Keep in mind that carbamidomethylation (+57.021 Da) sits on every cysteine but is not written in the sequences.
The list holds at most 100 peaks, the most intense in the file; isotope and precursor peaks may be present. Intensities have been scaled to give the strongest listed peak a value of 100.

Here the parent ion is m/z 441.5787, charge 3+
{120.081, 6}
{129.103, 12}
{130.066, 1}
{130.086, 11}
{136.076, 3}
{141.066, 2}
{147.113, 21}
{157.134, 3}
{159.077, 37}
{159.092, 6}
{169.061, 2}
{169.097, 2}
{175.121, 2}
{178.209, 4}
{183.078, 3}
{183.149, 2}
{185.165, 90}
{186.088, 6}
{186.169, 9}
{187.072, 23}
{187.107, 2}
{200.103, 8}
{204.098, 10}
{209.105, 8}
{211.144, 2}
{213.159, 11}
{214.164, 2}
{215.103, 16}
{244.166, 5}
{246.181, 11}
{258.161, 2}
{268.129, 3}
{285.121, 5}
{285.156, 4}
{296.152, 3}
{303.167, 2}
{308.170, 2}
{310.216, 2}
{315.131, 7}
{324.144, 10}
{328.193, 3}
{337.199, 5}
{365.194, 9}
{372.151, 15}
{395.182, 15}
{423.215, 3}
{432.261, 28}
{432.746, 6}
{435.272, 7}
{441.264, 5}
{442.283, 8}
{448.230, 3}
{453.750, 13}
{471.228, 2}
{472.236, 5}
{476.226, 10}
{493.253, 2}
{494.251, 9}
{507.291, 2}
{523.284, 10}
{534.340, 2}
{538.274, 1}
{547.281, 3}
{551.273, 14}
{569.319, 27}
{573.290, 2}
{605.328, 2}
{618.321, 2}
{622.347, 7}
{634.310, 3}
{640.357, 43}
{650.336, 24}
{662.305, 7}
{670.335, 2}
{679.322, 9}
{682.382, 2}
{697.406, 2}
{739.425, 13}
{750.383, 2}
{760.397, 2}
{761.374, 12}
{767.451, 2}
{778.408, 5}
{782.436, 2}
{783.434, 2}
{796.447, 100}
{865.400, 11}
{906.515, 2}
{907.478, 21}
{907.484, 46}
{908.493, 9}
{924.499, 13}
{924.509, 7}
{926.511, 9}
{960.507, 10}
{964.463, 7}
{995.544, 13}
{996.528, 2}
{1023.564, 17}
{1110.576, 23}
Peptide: LVN(deam)AQGVAHWVK, firm, 99%
Modified residues: deamidation on N3; Molecular formula: C61H95N17O16; Mass error: +0.0 ppm; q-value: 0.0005; Protein: Catalase (LOC113495760, A0A7E5VQN8); Organism: Trichoplusia ni
Explained peaks: 147.113 is y1, 246.181 is y2, 432.261 is y3, 569.319 is y4, 640.357 is y5, 739.425 is y6, 796.447 is y7, 924.509 is y8, 995.544 is y9, 1110.576 is y10, 605.328 is y11 2+, 213.159 is b2, 129.103 is y1-H2O, 130.086 is y1-NH3, 907.478 is y8-NH3, 547.281 is y10-NH3 2+, 185.165 is a2, 159.077 is internal N(deam)A-CO, 186.088 is internal QG, 187.072 is internal N(deam)A, 187.107 is internal VN(deam)-CO, 200.103 is internal AQ, 209.105 is internal AH, 215.103 is internal VN(deam), 285.156 is internal QGV, 296.152 is internal HW-CO, 308.170 is internal VAH, 315.131 is internal N(deam)AQ, 324.144 is internal HW, 365.194 is internal GVAH, 372.151 is internal N(deam)AQG, 395.182 is internal AHW, 423.215 is internal HWV, 494.251 is internal VAHW, 159.092 is imm W, 186.169 is a2 13C, 214.164 is b2 13C

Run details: Organisms in this study: Spodoptera frugiperda and Trichoplusia ni. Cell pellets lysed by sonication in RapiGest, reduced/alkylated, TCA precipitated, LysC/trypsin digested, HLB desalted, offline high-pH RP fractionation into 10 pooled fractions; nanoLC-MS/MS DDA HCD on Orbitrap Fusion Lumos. Experimental condition: strain: High Five; material: cells; extract: tryptic peptides, high pH reversed-phase prefractionated; method: MaxQuant Andromeda peak list, HCD FTMS. Proteolysis: trypsin. Peaks come from MaxQuant's processed lists, in which most multiply charged fragments are given as 1+.